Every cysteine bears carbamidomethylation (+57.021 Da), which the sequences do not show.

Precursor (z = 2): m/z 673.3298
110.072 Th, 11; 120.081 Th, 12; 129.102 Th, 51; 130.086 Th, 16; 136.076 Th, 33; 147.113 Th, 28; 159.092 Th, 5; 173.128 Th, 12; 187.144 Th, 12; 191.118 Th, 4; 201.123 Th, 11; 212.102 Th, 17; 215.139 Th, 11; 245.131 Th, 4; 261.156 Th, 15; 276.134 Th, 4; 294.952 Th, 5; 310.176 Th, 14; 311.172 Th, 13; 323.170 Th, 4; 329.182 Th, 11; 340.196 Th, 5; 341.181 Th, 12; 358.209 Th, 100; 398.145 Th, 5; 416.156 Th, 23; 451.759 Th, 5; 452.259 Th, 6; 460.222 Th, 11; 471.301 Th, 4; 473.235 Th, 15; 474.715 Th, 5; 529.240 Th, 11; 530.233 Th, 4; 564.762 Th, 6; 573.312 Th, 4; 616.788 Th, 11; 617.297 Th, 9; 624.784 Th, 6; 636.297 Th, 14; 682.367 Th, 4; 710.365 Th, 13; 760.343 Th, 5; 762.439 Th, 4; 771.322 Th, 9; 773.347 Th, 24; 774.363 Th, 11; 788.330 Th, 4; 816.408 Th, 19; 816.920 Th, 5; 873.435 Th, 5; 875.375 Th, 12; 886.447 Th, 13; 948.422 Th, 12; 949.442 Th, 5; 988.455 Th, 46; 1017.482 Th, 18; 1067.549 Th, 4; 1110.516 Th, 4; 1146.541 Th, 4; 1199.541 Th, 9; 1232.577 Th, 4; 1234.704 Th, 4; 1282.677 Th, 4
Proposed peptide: LSQMLHYDPNK
ID confidence: high, 99%
Could also be: -
Mods: none
Chemical formula: C59H92N16O18S
Calculated monoisotopic mass: 1344.6496 Da
Precursor error: -3.4 ppm
Matched intensity: 69%
From protein: Cyclin-dependent kinase 2 (CDK2, P24941)
Location: 263-273
Species: Homo sapiens
Measured neutral mass: 1344.645 Da
Residues whose order the peaks leave open: none
Fragment assignments:
110.072 Th, 11 immonium H; 120.081 Th, 12 none; 129.102 Th, 51 y1-H2O; 130.086 Th, 16 y1-NH3; 136.076 Th, 33 immonium Y; 147.113 Th, 28 y1; 159.092 Th, 5 none; 173.128 Th, 12 a2; 187.144 Th, 12 none; 191.118 Th, 4 none; 201.123 Th, 11 b2; 212.102 Th, 17 internal PN; 215.139 Th, 11 none; 245.131 Th, 4 internal ML; 261.156 Th, 15 y2; 276.134 Th, 4 none; 294.952 Th, 5 none; 310.176 Th, 14 none; 311.172 Th, 13 b3-H2O; 323.170 Th, 4 none; 329.182 Th, 11 b3; 340.196 Th, 5 y3-H2O; 341.181 Th, 12 y3-NH3; 358.209 Th, 100 y3; 398.145 Th, 5 none; 416.156 Th, 23 internal HYD; 451.759 Th, 5 none; 452.259 Th, 6 none; 460.222 Th, 11 b4; 471.301 Th, 4 none; 473.235 Th, 15 y4; 474.715 Th, 5 none; 529.240 Th, 11 internal LHYD; 530.233 Th, 4 none; 564.762 Th, 6 y9-NH3 2+; 573.312 Th, 4 b5; 616.788 Th, 11 y10 2+; 617.297 Th, 9 none; 624.784 Th, 6 none; 636.297 Th, 14 y5; 682.367 Th, 4 a6; 710.365 Th, 13 b6; 760.343 Th, 5 none; 762.439 Th, 4 none; 771.322 Th, 9 none; 773.347 Th, 24 none; 774.363 Th, 11 none; 788.330 Th, 4 none; 816.408 Th, 19 none; 816.920 Th, 5 none; 873.435 Th, 5 b7; 875.375 Th, 12 none; 886.447 Th, 13 y7; 948.422 Th, 12 none; 949.442 Th, 5 none; 988.455 Th, 46 b8; 1017.482 Th, 18 y8; 1067.549 Th, 4 none; 1110.516 Th, 4 none; 1146.541 Th, 4 none; 1199.541 Th, 9 b10; 1232.577 Th, 4 y10; 1234.704 Th, 4 none; 1282.677 Th, 4 none

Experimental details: organism=Homo sapiens. MS/MS fragmentation: HCD.